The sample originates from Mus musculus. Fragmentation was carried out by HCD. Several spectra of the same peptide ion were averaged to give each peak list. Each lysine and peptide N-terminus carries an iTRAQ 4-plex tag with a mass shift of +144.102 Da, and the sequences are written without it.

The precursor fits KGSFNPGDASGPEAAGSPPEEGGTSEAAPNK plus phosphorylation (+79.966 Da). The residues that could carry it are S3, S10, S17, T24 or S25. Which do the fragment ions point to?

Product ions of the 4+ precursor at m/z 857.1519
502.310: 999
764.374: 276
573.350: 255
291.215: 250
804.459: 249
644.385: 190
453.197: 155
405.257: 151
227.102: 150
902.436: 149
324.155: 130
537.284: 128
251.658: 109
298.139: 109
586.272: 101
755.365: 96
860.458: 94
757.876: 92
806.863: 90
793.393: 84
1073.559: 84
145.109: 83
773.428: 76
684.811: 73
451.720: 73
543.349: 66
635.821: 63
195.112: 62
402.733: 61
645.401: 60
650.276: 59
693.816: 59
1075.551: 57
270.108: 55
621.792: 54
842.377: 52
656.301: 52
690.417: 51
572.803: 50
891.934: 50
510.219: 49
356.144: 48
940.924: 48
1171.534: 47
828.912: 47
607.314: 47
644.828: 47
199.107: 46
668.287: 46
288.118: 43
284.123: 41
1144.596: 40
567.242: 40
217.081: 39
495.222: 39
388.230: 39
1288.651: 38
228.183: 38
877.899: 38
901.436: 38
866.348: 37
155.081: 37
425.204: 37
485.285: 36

Position of the modification: S3. Written out: KGS(+79.97)FNPGDASGPEAAGSPPEEGGTSEAAPNK. What is seen for b(5)^2 at 451.720, b(8)^2 at 586.272 and b(5) at 902.436 fits S3 and does not fit S10. Modification at S3 explains b(8)^2 at 586.272, b(13)^2 at 806.863 and b(5) at 902.436; modification at S17 does not. A fit to b(8)^2 at 586.272, y(14)^2 at 764.374 and b(5) at 902.436 is obtained with S3 and not with T24.

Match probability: 0.99
Ions assigned: 145.109 intact tag, 155.081 internal PG, 195.112 internal PP, 199.107 internal PE-CO, 217.081 internal SE, 227.102 internal PE, 251.658 y(3)^2, 270.108 internal PGD, 284.123 internal GPE, 288.118 internal SEA, 291.215 y(1), 298.139 internal PEA, 324.155 internal PPE, 356.144 internal PEE, 388.230 y(2)-NH3, 402.733 b(5)-H3PO4^2, 405.257 y(2), 451.720 b(5)^2, 453.197 internal PPEE, 485.285 y(3)-NH3, 502.310 y(3), 510.219 internal PPEEG, 537.284 b(8)-H3PO4^2, 543.349 b(3)-H3PO4, 567.242 internal PPEEGG, 572.803 b(9)-H3PO4^2, 573.350 y(4), 586.272 b(8)^2, 621.792 b(9)^2, 644.385 y(5), 644.828 b(11)-H3PO4^2, 656.301 b(10)-H2O^2, 684.811 b(11)-H2O^2, 690.417 b(4)-H3PO4, 693.816 b(11)^2, 755.365 y(14)-H2O^2, 757.876 b(13)-H3PO4^2, 764.374 y(14)^2, 773.428 y(6), 793.393 b(14)-H3PO4^2, 804.459 b(5)-H3PO4, 806.863 b(13)^2, 828.912 b(15)-H3PO4^2, 842.377 b(14)^2, 860.458 y(7), 877.899 b(15)^2, 902.436 b(5), 940.924 b(17)-H2O^2, 1073.559 b(8)-H3PO4, 1075.551 y(10), 1144.596 b(9)-H3PO4, 1171.534 b(8), 1288.651 b(11)-H3PO4